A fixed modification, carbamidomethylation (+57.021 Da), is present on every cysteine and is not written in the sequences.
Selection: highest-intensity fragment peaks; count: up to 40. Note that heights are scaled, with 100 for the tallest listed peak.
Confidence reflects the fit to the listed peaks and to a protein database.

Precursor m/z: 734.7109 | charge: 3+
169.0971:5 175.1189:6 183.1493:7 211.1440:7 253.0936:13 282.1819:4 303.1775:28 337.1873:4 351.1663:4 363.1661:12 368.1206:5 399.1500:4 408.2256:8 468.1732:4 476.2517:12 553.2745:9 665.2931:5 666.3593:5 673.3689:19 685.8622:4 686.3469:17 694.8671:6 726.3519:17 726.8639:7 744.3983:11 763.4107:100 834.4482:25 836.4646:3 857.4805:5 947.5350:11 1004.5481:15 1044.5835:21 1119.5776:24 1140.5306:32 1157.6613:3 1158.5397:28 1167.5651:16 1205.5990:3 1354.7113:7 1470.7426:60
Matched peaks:
* 763.4107 = y6
* 1140.5306 = b13-H2O
* 303.1775 = y2
* 1158.5397 = b13
* 834.4482 = y7
* 1044.5835 = y9
* 673.3689 = b8
* 947.5350 = y8
* 553.2745 = y4
* 408.2256 = b5
* 183.1493 = internal PL-CO
* 211.1440 = internal PL
* 175.1189 = y1
* 169.0971 = b2
* 666.3593 = y5
* 282.1819 = internal PLA
* 337.1873 = b4
* 399.1500 = internal PADD
Best candidate: APAPAPPAPADDSPLAPLSYQR
Confidence: 99%
Modifications: none
Calculated mass: 2201.1117 Da
Mass error: -0.4 ppm
Explained intensity: 56%
Cleavages seen: 12 of 21
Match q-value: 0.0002
Species: Trichoplusia ni
Measured neutral mass: 2201.111 Da
Residues the ladder does not order: A1-P2, A3-P4, P6-A8, P9-S13, S19-Y20

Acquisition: The study covers Spodoptera frugiperda and Trichoplusia ni. Conditions of this sample: strain: High Five; material: cells; extract: tryptic peptides, high pH reversed-phase prefractionated; method: MaxQuant Andromeda peak list, HCD FTMS. Enzyme: trypsin. The peak lists were processed by MaxQuant, which moves fragments of known charge to their 1+ m/z.